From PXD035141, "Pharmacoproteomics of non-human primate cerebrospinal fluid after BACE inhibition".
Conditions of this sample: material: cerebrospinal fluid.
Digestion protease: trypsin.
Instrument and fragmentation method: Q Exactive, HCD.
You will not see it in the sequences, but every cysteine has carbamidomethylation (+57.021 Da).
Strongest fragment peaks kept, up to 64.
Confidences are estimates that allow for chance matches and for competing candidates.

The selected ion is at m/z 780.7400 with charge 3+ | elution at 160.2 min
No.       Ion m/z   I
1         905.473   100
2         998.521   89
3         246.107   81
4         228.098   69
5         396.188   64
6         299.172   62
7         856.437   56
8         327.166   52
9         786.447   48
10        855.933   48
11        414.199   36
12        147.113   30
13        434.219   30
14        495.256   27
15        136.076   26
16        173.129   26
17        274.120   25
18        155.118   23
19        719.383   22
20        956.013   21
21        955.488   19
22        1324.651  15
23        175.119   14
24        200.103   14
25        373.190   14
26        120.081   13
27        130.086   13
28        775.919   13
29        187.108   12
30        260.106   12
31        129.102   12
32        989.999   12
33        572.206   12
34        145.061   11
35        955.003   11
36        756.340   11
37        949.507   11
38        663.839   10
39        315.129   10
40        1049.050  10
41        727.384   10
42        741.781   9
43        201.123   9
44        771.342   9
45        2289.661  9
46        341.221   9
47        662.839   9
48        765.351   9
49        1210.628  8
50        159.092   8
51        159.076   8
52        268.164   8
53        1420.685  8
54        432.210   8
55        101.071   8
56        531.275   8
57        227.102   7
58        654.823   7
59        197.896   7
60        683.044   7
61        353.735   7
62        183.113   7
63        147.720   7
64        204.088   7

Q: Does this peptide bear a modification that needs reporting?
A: No modification to report.

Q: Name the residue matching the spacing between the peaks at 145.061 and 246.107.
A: The gap comes to 101.046. The residue that fits is threonine (T), residue mass 101.048.

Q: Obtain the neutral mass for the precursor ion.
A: The expression (m/z − 1.00728) × 3 evaluates to 2339.198 Da.

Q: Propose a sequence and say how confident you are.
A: SGTVSVVCLLNNFYPREASVK, probability 99%

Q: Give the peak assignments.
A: y(15)++ (905.473), y(17)++ (998.521), b(3) (246.107), b(3)-H2O (228.098), y(14)++ isotope (856.437), b(4)-H2O (327.166), y(7) (786.447), y(14)++ (855.933), b(5)-H2O (414.199), y(1) (147.113), imm. Y (136.076), internal-TV-CO (173.129), internal-CL (274.120), y(12)++ (719.383), y(11) (1324.651), internal-VCL (373.190), imm. F (120.081), y(1)-NH3 (130.086), y(13)++ (775.919), internal-VS (187.108), internal-VC (260.106), y(1)-H2O (129.102), y(17)-NH3++ (989.999), b(2) (145.061), y(16)++ (955.003), y(8) (949.507), internal-TV (201.123), internal-LLN (341.221), y(11)++ (662.839), y(10) (1210.628), internal-GT (159.076), b(5) (432.210), b(6) (531.275), internal-TV-H2O (183.113)

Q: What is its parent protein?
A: IGKC*02 (IGKC, A0AA48P8U3), residues 19 to 39; number of other genes with the same peptide: 1.

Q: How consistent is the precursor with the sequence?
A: Calculated m/z: 780.7387; error: +1.6 ppm.